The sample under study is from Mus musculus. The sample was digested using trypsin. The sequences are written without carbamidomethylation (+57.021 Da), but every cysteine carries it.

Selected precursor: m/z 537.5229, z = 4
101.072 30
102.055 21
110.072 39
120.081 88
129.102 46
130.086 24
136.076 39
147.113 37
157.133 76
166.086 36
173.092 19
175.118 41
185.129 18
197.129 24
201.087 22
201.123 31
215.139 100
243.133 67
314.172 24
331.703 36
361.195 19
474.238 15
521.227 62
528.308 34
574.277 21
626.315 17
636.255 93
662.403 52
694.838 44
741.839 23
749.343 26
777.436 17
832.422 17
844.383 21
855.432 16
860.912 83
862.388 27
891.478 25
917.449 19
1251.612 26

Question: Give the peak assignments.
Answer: 101.072 [imm Q], 102.055 [imm E], 110.072 [imm H], 120.081 [imm F], 129.102 [y1-H2O], 130.086 [y1-NH3], 136.076 [imm Y], 147.113 [y1], 157.133 [int(AL-CO)], 173.092 [int(EA-CO)], 185.129 [int(AL)], 197.129 [int(PV)], 201.087 [int(EA)], 215.139 [a2], 243.133 [b2], 314.172 [b3], 331.703 [y5++], 574.277 [y14+++], 626.315 [y10++], 662.403 [y5], 694.838 [y11++], 777.436 [y6], 860.912 [y14++], 891.478 [y7], 917.449 [y15++], 1251.612 [y10]

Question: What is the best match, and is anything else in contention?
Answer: LEALGFQHSCINDYRPVK
Conf.: 0.99

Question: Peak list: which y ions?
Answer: y1, y5, y6, y7, y10, y11, y14 and y15.

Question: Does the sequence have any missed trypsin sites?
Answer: None.